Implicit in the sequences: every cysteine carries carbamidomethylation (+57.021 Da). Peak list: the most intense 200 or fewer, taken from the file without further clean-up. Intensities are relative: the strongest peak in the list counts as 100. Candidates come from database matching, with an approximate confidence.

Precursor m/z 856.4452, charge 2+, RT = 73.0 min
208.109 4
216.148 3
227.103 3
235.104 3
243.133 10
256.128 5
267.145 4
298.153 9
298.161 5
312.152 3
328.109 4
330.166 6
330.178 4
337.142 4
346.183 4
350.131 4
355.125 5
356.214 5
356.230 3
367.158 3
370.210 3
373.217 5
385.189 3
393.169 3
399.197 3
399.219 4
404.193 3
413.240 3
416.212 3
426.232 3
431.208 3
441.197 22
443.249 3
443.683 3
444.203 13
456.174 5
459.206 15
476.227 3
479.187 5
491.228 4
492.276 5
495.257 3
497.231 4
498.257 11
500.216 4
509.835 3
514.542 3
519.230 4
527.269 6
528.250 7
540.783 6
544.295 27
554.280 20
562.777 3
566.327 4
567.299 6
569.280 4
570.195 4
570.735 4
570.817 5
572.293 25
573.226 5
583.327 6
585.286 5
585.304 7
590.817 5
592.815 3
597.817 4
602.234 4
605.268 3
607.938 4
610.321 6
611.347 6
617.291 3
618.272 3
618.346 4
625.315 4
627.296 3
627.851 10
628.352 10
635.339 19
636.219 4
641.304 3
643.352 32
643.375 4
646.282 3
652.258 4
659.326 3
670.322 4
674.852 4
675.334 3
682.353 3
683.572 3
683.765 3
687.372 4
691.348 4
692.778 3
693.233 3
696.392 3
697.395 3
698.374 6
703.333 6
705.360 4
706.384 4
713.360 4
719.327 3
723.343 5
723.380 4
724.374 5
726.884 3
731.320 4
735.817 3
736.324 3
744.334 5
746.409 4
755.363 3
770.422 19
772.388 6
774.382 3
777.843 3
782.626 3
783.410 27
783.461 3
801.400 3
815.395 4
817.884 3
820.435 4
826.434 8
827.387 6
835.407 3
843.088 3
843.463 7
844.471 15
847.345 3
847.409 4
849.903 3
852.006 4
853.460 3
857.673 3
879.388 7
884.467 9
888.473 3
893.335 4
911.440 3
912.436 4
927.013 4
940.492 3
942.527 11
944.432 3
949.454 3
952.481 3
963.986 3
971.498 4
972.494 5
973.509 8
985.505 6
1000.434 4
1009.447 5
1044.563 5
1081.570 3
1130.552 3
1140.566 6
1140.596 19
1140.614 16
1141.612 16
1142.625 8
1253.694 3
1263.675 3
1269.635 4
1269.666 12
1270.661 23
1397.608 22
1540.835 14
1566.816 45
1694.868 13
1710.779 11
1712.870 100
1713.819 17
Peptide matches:
  LESELPASLEPSIGNR (firm)
Modified residues: none | Molecular formula: C73H122N20O27 | Theoretical neutral mass: 1710.8788 Da | Backbone bonds with an ion: 9 of 15 | Protein match: Uncharacterized protein C8F11.08c (SPAC8F11.08c, Q9UT29) | Position in protein: 111-126 | Measured neutral mass: 1710.876 Da | Residues whose order the peaks leave open: L1-E2, P6-A7, P11-I13, G14-R16
Peak annotations: y3 +GNR at 346.183; y6 +PSI at 643.352; y7 +E at 772.388; y8²⁺ +L at 443.249; y9 +S at 972.494; y11 +PA at 1140.596; y12 +L at 1253.694; b2 +LE at 243.133; b3 +S at 330.166; b4 +E at 459.206; b5 +L at 572.293; b9 at 940.492; y7-NH3 at 755.363; y12-H2O²⁺ at 618.346; b3-H2O at 312.152; b4-H2O at 441.197; b5-H2O at 554.280; a5 at 544.295

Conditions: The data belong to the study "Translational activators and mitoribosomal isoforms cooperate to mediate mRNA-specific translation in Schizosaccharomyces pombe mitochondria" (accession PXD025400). Biological source: Schizosaccharomyces pombe 927. The digesting enzyme was trypsin. Spectra were acquired on timsTOF Pro.